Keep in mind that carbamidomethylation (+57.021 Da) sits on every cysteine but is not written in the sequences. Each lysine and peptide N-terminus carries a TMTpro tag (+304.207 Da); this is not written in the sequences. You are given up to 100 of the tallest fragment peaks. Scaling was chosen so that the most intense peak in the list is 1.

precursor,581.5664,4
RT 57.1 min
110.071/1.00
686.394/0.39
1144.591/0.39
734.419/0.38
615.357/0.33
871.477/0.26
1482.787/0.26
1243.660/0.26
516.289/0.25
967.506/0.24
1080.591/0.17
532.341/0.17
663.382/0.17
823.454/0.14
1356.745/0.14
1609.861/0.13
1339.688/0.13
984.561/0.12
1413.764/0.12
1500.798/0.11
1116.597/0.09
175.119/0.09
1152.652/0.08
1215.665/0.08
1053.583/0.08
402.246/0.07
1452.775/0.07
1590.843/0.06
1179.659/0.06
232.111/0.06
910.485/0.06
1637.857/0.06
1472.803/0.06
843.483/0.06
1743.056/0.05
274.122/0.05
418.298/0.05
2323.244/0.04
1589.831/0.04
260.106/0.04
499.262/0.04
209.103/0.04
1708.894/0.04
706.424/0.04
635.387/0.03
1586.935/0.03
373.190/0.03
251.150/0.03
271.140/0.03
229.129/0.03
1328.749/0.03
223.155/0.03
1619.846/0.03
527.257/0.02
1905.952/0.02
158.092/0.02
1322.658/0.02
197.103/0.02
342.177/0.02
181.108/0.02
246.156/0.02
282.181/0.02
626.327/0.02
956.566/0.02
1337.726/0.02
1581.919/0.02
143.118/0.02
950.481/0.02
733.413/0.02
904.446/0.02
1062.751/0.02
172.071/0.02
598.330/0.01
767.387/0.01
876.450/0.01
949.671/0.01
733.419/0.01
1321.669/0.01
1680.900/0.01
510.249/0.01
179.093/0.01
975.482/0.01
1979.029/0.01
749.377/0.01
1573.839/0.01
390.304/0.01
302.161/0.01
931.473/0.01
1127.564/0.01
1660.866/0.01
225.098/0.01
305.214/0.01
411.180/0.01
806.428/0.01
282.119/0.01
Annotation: 110.071 imm H, 686.394 y7, 1144.591 b7, 734.419 b4, 615.357 y6, 871.477 b5, 1482.787 b11-H2O, 1243.660 b8, 516.289 y5, 967.506 y10, 1080.591 y11, 532.341 b2, 663.382 b3, 823.454 y8, 1356.745 b9, 1609.861 a12, 1339.688 y13, 984.561 b6, 1413.764 b10, 1500.798 b11, 1116.597 a7, 175.119 y1, 1215.665 a8, 402.246 y4, 1452.775 y14, 1590.843 y15 M+1, 1179.659 y12, 232.111 int CV-CO, 910.485 y9, 1637.857 b12, 1472.803 a11, 843.483 a5, 274.122 int LC, 418.298 b1, 2323.244 precursor, 1589.831 y15, 260.106 int CV, 499.262 y5-NH3, 209.103 int AH, 1708.894 b13, 706.424 a4, 635.387 a3, 373.190 int LCV, 251.150 int HL, 271.140 int VNG, 229.129 y2-NH3, 1328.749 a9, 223.155 int HL-CO, 1619.846 b12-H2O, 1905.952 y18, 158.092 y1-NH3, 1322.658 y13-NH3, 197.103 int SH-CO, 342.177 int AVNG, 181.108 int AH-CO, 246.156 y2, 956.566 a6, 950.481 y10-NH3, 172.071 int NG, 598.330 y6-NH3, 1321.669 y13-H2O, 1680.900 a13, 510.249 int HLCV, 1979.029 b16, 390.304 a1, 1127.564 b7-NH3, 1660.866 y16, 225.098 int SH, 305.214 cleaved tag, 411.180 int HLC, 806.428 y8-NH3, 282.119 int GSH
Ranked matches:
* INMAHLCVIGSHAVNGVAR (99%)
Modified residues: only the fixed ones; Precursor error: -0.4 ppm; Explained intensity: 93%; Bond coverage: 18 of 18; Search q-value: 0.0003; Protein match: Glycogen phosphorylase, brain form (Pygb, P53534); Position in protein: 440-458; Order not fixed by the main ion series: none

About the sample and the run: The sample material stems from Rattus norvegicus. Experimental condition: material: hippocampus; time: young adult (8 weeks old at start); tmt mix: ethanol gavage and water gavage rats; fraction: 18. The protein sample was treated with trypsin for digestion. The peptides were measured on Q Exactive HF.